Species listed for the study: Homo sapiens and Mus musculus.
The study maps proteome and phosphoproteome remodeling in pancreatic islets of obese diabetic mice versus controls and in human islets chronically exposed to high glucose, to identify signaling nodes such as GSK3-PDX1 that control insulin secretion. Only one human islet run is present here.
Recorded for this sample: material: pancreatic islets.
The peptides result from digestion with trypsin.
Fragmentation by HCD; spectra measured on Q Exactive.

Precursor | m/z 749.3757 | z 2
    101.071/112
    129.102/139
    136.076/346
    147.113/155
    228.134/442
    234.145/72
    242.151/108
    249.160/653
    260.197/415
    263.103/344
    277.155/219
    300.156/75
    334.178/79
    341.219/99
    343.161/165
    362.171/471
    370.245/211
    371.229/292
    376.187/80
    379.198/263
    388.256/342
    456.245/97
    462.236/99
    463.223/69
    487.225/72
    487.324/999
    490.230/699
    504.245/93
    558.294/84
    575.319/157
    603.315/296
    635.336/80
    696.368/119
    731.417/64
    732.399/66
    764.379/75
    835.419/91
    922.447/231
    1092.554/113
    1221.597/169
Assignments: [(147.113, "y1"), (234.145, "y2"), (635.336, "y6"), (764.379, "y7"), (835.419, "y8"), (922.447, "y9"), (1092.554, "y11"), (1221.597, "y12"), (277.155, "b2"), (463.223, "b4"), (129.102, "y1-H2O"), (558.294, "b5-H2O"), (249.160, "a2"), (300.156, "internal IEG"), (136.076, "Y immonium")]
Sequence: YIEGLSAESNSISK (very strong, 99%)
PTMs: none
Error: +0.7 ppm
Explained intensity: 29%
Bond coverage: 9 of 13
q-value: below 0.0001